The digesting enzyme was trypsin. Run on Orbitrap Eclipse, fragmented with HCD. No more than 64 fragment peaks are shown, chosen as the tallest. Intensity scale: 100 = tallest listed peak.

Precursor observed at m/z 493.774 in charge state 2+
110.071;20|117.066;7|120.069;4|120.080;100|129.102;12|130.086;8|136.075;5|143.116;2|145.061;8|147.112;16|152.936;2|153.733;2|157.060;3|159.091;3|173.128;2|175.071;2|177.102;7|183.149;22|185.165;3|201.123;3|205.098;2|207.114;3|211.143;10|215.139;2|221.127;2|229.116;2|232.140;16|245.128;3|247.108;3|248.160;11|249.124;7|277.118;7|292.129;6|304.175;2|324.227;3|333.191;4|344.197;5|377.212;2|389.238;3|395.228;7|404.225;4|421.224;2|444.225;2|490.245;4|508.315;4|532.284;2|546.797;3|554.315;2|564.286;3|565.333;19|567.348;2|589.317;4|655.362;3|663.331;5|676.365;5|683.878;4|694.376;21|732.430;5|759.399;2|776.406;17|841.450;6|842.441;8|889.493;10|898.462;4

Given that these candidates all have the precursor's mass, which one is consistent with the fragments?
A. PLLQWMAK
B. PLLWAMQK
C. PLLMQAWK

Candidate C, PLLMQAWK. Counting the matched b and y ions gives 6 for A, 6 for B and 9 for C.

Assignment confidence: high, 99%
Interpreted peaks:
ion	m/z
y1	147.112
y2	333.191
y3	404.225
y4	532.284
y5	663.331
y6	776.406
y7	889.493
b2	211.143
b3	324.227
y1-H2O	129.102
y1-NH3	130.086
a2	183.149
internal LMQA	444.225
immonium W	159.091